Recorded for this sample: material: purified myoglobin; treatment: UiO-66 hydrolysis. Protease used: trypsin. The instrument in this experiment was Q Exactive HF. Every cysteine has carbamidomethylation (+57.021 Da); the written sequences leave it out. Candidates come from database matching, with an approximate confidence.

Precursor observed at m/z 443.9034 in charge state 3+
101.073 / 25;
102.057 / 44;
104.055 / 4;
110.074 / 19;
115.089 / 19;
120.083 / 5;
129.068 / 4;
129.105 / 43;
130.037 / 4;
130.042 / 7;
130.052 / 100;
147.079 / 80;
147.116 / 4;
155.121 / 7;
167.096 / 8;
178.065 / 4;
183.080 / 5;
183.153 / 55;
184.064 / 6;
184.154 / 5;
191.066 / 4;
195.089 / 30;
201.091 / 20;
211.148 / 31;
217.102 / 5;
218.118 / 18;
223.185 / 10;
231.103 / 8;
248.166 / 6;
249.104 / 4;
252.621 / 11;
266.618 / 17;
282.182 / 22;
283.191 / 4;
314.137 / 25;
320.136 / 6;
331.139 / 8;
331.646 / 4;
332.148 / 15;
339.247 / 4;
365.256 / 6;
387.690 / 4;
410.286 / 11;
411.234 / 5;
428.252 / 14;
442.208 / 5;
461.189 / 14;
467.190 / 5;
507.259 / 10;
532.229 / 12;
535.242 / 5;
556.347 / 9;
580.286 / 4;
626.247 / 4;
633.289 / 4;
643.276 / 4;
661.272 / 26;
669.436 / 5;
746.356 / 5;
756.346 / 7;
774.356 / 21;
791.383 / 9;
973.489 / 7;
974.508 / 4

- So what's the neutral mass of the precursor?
  1328.688 Da [(m/z − 1.00728) × 3].

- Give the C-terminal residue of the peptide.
  Glutamine (Q).

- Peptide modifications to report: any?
  No modifications to list.

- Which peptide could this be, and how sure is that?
  GHHEAELKPLAQ
P(correct): 0.99

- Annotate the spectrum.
  y1 (147.079) | y4 (428.252) | y5 (556.347) | y6 (669.436) | b2 (195.089) | b3 (332.148) | b4 (461.189) | b5 (532.229) | b5^2 (266.618) | b6 (661.272) | b6^2 (331.139) | b7 (774.356) | y1-NH3 (130.052) | b3-H2O (314.137) | b7-H2O (756.346) | a2 (167.096) | a7 (746.356) | PLA internal (282.182) | HEAE internal (467.190) | Imm-H (110.074)

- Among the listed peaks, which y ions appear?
  y1, y4, y5 and y6.

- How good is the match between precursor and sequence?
  The calculated m/z comes out at 443.9018, for an error of +3.5 ppm.